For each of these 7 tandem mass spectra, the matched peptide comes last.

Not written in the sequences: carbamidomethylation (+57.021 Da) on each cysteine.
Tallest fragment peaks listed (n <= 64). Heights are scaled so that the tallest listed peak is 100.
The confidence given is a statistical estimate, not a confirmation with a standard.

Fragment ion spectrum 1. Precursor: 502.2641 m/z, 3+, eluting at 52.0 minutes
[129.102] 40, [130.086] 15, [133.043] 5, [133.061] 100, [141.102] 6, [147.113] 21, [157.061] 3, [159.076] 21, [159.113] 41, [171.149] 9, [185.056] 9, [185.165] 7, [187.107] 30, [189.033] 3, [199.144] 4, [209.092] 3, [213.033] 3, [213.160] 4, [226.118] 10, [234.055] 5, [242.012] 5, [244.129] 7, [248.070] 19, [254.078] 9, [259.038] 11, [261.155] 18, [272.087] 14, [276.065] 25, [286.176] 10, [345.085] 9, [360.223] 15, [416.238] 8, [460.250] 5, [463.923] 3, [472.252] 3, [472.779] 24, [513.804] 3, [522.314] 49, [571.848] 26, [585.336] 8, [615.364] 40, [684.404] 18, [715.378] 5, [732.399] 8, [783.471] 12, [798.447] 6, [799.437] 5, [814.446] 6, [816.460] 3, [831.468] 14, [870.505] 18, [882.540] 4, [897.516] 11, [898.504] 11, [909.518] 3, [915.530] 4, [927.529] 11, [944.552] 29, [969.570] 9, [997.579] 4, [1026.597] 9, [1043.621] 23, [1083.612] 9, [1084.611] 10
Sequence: DCSVVLVRTDVNK
Reliability: 99%
Formula: C62H109N19O22S
Assignments: 147.11 y1 | 261.16 y2 | 360.22 y3 | 732.40 y6 | 831.47 y7 | 416.24 y7 2+ | 944.55 y8 | 472.78 y8 2+ | 1043.62 y9 | 522.31 y9 2+ | 571.85 y10 2+ | 615.36 y11 2+ | 463.92 y12 3+ | 276.07 b2 | 129.10 y1-H2O | 130.09 y1-NH3 | 244.13 y2-NH3 | 715.38 y6-NH3 | 814.45 y7-NH3 | 927.53 y8-NH3 | 1026.60 y9-NH3 | 513.80 y9-NH3 2+ | 345.09 b3-H2O | 248.07 a2 | 159.11 int. SV-CO | 171.15 int. VV-CO | 185.17 int. VL-CO | 187.11 int. SV | 199.14 int. VV | 213.16 int. VL | 286.18 int. SVV | 472.25 int. VRTD | 133.04 imm C(cam)

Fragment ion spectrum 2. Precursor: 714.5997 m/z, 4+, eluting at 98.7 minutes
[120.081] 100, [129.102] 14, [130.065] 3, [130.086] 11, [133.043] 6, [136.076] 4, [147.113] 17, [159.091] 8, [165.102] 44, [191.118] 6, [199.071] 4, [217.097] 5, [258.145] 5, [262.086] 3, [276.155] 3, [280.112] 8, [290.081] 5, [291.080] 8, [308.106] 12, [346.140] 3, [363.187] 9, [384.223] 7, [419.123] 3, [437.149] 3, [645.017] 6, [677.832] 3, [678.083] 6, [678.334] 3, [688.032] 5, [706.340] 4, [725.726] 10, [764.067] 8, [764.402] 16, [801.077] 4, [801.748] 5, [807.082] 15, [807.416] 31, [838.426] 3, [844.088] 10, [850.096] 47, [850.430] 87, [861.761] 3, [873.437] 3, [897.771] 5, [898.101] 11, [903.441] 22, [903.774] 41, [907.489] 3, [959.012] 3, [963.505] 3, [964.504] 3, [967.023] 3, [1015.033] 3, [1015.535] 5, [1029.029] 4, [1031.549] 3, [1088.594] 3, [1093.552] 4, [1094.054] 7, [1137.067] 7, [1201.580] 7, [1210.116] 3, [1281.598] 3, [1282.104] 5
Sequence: FCEEDIEMILARRTQVIQMESEK
Reliability: 90%
Formula: C120H199N33O41S3
Assignments: 147.11 y1 | 276.16 y2 | 363.19 y3 | 967.02 y16 2+ | 645.02 y16 3+ | 1031.55 y17 2+ | 688.03 y17 3+ | 725.73 y18 3+ | 764.07 y19 3+ | 1210.12 y20 2+ | 807.08 y20 3+ | 850.10 y21 3+ | 903.44 y22 3+ | 677.83 y22 4+ | 308.11 b2 | 437.15 b3 | 129.10 y1-H2O | 130.09 y1-NH3 | 258.15 y2-H2O | 1282.10 b21-NH3 2+ | 280.11 a2 | 262.09 int. CE-CO | 290.08 int. CE | 419.12 int. CEE | 120.08 imm F | 133.04 imm C(cam) | 678.08 y22 4+ M+1 | 678.33 y22 4+ M+2 | 764.40 y19 3+ M+1 | 807.42 y20 3+ M+1 | 850.43 y21 3+ M+1 | 903.77 y22 3+ M+1

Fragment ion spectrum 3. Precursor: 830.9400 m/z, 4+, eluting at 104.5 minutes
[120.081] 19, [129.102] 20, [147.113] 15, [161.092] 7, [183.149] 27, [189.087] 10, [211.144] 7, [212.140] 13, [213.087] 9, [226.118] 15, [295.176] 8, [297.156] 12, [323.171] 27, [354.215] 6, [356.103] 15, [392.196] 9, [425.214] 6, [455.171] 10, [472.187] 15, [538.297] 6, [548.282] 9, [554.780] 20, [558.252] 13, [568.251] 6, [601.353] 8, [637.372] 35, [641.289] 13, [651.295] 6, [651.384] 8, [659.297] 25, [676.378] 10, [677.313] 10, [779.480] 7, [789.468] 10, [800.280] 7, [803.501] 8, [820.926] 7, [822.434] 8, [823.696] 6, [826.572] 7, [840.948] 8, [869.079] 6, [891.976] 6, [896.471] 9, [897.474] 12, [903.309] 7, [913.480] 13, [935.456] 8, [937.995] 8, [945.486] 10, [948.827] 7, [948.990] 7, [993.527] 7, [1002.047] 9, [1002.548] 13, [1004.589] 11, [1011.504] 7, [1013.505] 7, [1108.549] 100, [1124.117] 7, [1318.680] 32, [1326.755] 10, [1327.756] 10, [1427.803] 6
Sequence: TSGTGTATPAQQLLKPQPPQPLPDMQPFFVK
Reliability: 90%
Formula: C151H238N38O44S
Assignments: 147.11 y1 | 637.37 y5 | 896.47 y7 | 1011.50 y8 | 1108.55 y9 | 554.78 y9 2+ | 1318.68 y11 | 820.93 y14 2+ | 189.09 b2 | 677.31 b8 | 840.95 b17 2+ | 938.00 b19 2+ | 1002.05 b20 2+ | 129.10 y1-H2O | 558.25 b7-H2O | 659.30 b8-H2O | 993.53 b20-NH3 2+ | 161.09 a2 | 183.15 int. PL-CO | 211.14 int. PL | 213.09 int. PD | 226.12 int. PQ | 297.16 int. PAQ | 323.17 int. PQP | 354.22 int. KPQ | 392.20 int. PFF | 425.21 int. PAQQ | 472.19 int. PDMQ | 538.30 int. PAQQL | 548.28 int. PQPPQ | 651.38 int. PAQQLL | 120.08 imm F | 1002.55 b20 2+ M+1

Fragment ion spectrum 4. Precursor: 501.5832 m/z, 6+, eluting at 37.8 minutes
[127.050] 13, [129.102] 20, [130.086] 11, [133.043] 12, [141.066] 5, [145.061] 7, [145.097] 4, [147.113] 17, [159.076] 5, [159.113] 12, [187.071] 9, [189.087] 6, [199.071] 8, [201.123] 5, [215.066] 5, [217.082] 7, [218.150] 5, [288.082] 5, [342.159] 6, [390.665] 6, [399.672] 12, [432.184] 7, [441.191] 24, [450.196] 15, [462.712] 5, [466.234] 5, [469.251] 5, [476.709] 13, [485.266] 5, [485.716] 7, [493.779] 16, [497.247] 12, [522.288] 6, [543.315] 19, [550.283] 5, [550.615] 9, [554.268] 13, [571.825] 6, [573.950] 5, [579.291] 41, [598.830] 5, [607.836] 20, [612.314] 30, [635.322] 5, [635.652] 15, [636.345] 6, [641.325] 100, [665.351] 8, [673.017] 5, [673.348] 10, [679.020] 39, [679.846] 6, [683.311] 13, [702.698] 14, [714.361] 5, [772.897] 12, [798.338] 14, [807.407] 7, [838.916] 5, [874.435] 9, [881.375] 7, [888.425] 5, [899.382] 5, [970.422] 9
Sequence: GPRGEGEDTALSVSHRPHRCTVLNCAK
Reliability: 99%
Formula: C122H202N44O41S2
Assignments: 147.11 y1 | 218.15 y2 | 550.28 y13 3+ | 579.29 y14 3+ | 612.31 y15 3+ | 641.33 y16 3+ | 679.02 y17 3+ | 702.70 y18 3+ | 497.25 b5 | 554.27 b6 | 683.31 b7 | 342.16 b7 2+ | 798.34 b8 | 399.67 b8 2+ | 899.38 b9 | 450.20 b9 2+ | 970.42 b10 | 485.72 b10 2+ | 129.10 y1-H2O | 130.09 y1-NH3 | 201.12 y2-NH3 | 390.67 b8-H2O 2+ | 881.38 b9-H2O | 441.19 b9-H2O 2+ | 476.71 b10-H2O 2+ | 469.25 a5 | 159.08 int. GE-CO | 187.07 int. GE | 189.09 int. DT-CO | 199.07 int. DT-H2O | 217.08 int. DT | 133.04 imm C(cam) | 550.62 y13 3+ M+1

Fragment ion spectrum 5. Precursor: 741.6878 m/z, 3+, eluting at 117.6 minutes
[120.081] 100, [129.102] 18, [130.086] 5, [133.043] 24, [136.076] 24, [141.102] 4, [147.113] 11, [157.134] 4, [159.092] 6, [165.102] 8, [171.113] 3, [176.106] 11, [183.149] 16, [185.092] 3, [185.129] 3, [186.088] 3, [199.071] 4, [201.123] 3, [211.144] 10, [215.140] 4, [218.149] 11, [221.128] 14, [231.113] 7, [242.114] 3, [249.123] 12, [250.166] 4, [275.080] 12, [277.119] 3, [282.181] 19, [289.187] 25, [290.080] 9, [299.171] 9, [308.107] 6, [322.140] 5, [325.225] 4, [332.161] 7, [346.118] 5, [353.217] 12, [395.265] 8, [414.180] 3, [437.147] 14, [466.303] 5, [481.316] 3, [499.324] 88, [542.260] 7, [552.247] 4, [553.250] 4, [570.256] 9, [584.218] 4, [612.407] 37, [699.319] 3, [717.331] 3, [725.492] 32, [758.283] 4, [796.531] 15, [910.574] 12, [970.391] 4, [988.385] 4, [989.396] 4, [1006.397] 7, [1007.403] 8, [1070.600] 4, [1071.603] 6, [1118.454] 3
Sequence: FTTGYFCEFCNALLPIAAK
Reliability: 90%
Formula: C103H151N23O28S2
Assignments: 147.11 y1 | 218.15 y2 | 289.19 y3 | 499.32 y5 | 250.17 y5 2+ | 612.41 y6 | 725.49 y7 | 796.53 y8 | 910.57 y9 | 1070.60 y10 | 249.12 b2 | 570.26 b5 | 717.33 b6 | 1006.40 b8 | 129.10 y1-H2O | 130.09 y1-NH3 | 201.12 y2-NH3 | 231.11 b2-H2O | 332.16 b3-H2O | 552.25 b5-H2O | 699.32 b6-H2O | 988.39 b8-H2O | 221.13 a2 | 542.26 a5 | 157.13 int. AL-CO | 183.15 int. LP-CO | 185.13 int. AL | 186.09 int. NA | 211.14 int. LP | 275.08 int. CN | 277.12 int. EF | 282.18 int. PIA | 290.08 int. CE | 299.17 int. NAL | 308.11 int. FC | 322.14 int. TGY | 346.12 int. CNA | 353.22 int. PIAA | 395.27 int. ALLP | 437.15 int. FCE | 584.22 int. FCEF | 120.08 imm F | 133.04 imm C(cam) | 136.08 imm Y | 989.40 b8-H2O M+1 | 1007.40 b8 M+1

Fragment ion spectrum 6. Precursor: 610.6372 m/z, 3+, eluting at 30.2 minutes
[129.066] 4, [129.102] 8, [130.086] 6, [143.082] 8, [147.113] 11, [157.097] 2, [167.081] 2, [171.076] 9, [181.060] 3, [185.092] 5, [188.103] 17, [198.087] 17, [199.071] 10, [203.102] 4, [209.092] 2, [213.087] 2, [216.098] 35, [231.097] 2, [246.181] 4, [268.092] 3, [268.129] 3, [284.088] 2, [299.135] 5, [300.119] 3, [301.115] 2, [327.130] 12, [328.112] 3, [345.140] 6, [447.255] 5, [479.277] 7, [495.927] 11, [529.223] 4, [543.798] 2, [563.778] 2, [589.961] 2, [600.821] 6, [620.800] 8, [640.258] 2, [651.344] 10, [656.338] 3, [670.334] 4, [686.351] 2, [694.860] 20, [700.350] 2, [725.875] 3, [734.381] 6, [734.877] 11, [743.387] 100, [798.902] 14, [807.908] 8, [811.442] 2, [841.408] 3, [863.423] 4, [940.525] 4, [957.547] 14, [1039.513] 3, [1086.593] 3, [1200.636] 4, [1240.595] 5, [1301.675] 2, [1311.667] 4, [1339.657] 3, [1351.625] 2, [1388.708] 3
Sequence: NTEPSTNEPTRGVSNVK
Reliability: 99%
Formula: C74H124N24O30
Assignments: 147.11 y1 | 246.18 y2 | 447.26 y4 | 957.55 y9 | 479.28 y9 2+ | 1086.59 y10 | 543.80 y10 2+ | 1200.64 y11 | 600.82 y11 2+ | 1301.68 y12 | 651.34 y12 2+ | 1388.71 y13 | 694.86 y13 2+ | 743.39 y14 2+ | 495.93 y14 3+ | 807.91 y15 2+ | 216.10 b2 | 345.14 b3 | 529.22 b5 | 129.10 y1-H2O | 130.09 y1-NH3 | 940.53 y9-NH3 | 686.35 y13-NH3 2+ | 734.38 y14-H2O 2+ | 734.88 y14-NH3 2+ | 798.90 y15-H2O 2+ | 198.09 b2-H2O | 199.07 b2-NH3 | 327.13 b3-H2O | 328.11 b3-NH3 | 188.10 a2 | 157.10 int. GV | 167.08 int. PS-H2O | 185.09 int. PS | 203.10 int. TE-CO | 213.09 int. TE-H2O | 231.10 int. TE

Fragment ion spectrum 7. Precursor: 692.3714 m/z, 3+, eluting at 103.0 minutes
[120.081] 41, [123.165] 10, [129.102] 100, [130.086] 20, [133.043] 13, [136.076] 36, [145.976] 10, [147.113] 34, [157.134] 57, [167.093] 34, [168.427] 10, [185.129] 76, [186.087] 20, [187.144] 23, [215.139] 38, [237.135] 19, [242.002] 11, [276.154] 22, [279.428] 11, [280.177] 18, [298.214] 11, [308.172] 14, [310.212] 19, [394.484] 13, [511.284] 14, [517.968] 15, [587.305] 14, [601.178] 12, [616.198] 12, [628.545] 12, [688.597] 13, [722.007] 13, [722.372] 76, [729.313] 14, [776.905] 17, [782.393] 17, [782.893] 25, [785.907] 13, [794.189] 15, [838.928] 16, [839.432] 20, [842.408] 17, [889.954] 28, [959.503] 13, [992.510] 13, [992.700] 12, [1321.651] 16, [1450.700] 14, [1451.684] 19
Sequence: IALTILEEAYHVPSYVEK
Reliability: 99%
Formula: C97H151N21O29
Assignments: 147.11 y1 | 276.15 y2 | 722.37 y6 | 1321.65 y11 | 1450.70 y12 | 782.39 y13 2+ | 838.93 y14 2+ | 185.13 b2 | 298.21 b3 | 129.10 y1-H2O | 130.09 y1-NH3 | 157.13 a2 | 136.08 imm Y | 782.89 y13 2+ M+1 | 839.43 y14 2+ M+1

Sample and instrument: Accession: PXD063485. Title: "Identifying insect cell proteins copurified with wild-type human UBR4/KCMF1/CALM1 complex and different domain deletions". Taxon: Trichoplusia ni. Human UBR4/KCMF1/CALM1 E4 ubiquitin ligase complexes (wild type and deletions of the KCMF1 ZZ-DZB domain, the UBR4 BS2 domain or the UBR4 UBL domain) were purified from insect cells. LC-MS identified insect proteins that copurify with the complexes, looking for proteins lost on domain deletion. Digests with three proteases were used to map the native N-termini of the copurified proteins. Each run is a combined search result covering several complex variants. Sample conditions: strain: High Five cells; material: purified recombinant human UBR4/KCMF1/CALM1 complex with copurified insect proteins; extract: HisTrap affinity and size-exclusion purification. The protein sample was treated with trypsin for digestion. Peptides were fragmented with HCD and the spectra were recorded on Orbitrap Exploris 480.